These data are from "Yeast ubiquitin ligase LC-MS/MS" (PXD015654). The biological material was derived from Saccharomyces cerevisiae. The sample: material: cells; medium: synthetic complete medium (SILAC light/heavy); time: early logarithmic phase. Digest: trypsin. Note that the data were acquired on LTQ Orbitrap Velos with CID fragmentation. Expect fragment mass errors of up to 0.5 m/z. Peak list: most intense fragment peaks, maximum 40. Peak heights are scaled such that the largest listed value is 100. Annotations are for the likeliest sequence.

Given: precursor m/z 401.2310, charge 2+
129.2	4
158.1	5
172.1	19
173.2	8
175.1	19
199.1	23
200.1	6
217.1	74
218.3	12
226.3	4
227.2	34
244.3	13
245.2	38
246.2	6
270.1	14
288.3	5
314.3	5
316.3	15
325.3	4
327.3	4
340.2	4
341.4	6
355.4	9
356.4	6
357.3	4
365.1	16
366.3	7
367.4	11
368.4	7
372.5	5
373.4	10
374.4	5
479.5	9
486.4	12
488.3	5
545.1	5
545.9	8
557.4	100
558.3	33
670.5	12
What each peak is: 129.2 -> y1-H2O; 217.1 -> a2; 226.3 -> y2-H2O; 227.2 -> b2-H2O; 244.3 -> y2; 245.2 -> b2; 288.3 -> a3; 316.3 -> b3; 355.4 -> y3-H2O; 373.4 -> y3; 486.4 -> y4; 557.4 -> y5; 670.5 -> y6
Top hit: MLALEPK - 0.99
Modified residues: none | Molecular formula: C36H64N8O10S | Monoisotopic mass: 800.4466 Da | Explained intensity: 56% | Bond coverage: 5 of 6 | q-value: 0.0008 | Source protein: Probable serine/threonine-protein kinase RTK1 (RTK1, Q12100) | Protein positions: 555-561